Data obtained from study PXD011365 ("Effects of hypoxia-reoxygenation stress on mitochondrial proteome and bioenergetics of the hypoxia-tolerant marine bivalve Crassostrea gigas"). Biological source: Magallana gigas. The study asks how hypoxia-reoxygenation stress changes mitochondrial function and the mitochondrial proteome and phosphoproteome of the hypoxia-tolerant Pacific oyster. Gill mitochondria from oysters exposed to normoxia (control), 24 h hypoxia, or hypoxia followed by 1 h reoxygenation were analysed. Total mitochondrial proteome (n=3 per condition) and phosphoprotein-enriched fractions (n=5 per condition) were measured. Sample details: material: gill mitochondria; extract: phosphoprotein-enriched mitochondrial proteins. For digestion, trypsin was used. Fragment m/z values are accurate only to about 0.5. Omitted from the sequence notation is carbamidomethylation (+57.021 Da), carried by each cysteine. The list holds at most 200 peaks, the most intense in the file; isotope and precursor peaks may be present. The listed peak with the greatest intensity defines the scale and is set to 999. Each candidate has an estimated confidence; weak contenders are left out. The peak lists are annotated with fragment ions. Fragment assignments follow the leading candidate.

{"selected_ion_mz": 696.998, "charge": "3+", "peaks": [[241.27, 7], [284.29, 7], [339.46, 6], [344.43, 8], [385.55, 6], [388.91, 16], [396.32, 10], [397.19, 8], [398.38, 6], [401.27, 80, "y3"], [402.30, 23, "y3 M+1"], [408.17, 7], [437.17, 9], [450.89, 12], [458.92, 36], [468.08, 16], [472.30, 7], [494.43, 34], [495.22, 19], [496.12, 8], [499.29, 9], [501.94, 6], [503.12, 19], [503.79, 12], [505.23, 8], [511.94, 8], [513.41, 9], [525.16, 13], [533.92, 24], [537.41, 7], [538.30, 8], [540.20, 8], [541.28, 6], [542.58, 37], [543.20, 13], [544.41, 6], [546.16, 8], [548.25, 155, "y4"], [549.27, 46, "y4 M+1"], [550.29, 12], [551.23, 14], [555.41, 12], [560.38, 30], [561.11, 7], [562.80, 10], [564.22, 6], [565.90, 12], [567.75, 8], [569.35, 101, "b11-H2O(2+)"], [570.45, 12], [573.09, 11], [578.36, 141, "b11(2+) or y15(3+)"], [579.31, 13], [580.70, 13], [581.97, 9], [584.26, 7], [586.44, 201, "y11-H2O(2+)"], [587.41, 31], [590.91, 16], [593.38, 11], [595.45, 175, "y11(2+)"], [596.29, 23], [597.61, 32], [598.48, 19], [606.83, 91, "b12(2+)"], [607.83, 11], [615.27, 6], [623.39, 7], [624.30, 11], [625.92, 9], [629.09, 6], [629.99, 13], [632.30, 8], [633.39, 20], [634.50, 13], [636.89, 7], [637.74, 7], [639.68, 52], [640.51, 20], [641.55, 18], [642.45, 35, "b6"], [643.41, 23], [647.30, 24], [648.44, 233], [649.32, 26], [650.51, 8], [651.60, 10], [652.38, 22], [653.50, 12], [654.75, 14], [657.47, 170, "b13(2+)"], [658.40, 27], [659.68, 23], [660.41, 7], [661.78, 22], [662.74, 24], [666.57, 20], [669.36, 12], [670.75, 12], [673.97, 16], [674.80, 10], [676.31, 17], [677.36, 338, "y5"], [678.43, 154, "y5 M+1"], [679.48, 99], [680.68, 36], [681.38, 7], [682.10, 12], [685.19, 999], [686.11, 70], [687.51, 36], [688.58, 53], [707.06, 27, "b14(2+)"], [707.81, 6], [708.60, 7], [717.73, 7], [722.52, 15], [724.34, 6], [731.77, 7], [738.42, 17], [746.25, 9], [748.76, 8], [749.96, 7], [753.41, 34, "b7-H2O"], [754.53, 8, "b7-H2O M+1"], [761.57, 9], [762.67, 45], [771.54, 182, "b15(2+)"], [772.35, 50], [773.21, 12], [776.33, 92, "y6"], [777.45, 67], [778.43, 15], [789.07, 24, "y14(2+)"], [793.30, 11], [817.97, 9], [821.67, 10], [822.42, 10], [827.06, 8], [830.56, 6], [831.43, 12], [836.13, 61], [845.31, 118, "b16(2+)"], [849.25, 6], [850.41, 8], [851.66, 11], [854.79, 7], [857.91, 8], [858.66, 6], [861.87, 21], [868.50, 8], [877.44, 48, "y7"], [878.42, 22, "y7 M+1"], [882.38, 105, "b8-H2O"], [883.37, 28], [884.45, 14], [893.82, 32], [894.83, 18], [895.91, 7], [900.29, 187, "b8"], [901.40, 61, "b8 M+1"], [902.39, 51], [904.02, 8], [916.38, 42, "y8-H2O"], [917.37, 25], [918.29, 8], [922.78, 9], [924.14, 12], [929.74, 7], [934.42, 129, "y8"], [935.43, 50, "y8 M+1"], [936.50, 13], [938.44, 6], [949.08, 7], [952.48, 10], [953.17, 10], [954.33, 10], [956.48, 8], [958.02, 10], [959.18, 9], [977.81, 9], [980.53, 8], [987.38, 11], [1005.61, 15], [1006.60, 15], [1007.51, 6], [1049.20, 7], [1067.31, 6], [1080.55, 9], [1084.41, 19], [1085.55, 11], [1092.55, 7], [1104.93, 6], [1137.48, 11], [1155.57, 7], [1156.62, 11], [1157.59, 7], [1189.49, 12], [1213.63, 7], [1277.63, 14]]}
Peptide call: EGVAREEEPSAGTVEFPER [0.99]
Modified residues: none; Chemical formula: C88H137N25O34; Theoretical neutral mass: 2087.9760 Da; Bond coverage: 9 of 18; Neutral mass: 2087.972 Da; Order taken from the database: E1-R5, P9-A11, P17-R19